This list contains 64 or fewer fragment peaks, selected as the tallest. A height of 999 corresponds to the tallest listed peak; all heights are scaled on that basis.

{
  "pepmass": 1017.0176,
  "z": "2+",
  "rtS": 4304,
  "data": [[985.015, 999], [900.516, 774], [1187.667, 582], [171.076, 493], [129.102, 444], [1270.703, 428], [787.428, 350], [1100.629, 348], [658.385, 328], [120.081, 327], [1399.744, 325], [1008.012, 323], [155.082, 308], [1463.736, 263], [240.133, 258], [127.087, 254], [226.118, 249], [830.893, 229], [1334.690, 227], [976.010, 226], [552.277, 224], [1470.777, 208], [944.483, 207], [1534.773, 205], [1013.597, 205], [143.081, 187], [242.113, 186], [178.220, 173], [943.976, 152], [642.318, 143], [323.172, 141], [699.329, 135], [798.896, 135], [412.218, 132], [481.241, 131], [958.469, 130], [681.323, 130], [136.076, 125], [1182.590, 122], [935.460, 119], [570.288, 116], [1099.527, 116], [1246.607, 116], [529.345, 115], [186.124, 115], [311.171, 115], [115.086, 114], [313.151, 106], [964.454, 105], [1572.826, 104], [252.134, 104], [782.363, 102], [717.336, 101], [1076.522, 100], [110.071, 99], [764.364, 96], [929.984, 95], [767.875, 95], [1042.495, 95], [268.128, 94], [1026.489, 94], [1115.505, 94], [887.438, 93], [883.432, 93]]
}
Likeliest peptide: (pyro)-QKTGTAEM(ox)SSILEERILGA
Estimated confidence: 99%
Lower-ranked matches: nothing close
Molecular formula: C85H145N23O32S | Monoisotopic mass: 2032.0147 Da | Matched intensity: 60% | Cleavages seen: 14 of 18 | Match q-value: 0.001 | Observed mass: 2032.021 Da | Residues the ladder does not order: Q1-K2, T3-T5, G18-A19
Ion assignments: {"240.133": "b2", "323.172": "b3-H2O", "481.241": "b5-H2O", "529.345": "y5", "552.277": "b6-H2O", "570.288": "b6", "658.385": "y6", "681.323": "b7-H2O", "699.329": "b7", "782.363": "b8-CH4SO", "787.428": "y7", "830.893": "b15^2", "887.438": "b16^2", "900.516": "y8", "935.460": "b17-NH3^2", "943.976": "b17^2", "944.483": "b17^2 13C", "985.015": "prec-CH4SO^2", "1008.012": "prec-H2O^2", "1013.597": "y9", "1100.629": "y10", "1115.505": "b11-H2O", "1182.590": "b12-CH4SO", "1187.667": "y11", "1246.607": "b12", "1270.703": "y12-CH4SO", "1334.690": "y12", "1399.744": "y13-CH4SO", "1463.736": "y13", "1470.777": "y14-CH4SO", "1534.773": "y14"}

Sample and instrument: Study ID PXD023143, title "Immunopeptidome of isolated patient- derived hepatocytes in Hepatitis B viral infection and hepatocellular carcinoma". Taxonomy: Homo sapiens. Experimental condition: extract: HLA-I bound peptides (immunoprecipitation). There was no protease digestion in this experiment. Recorded with HCD fragmentation (instrument: Orbitrap Fusion Lumos).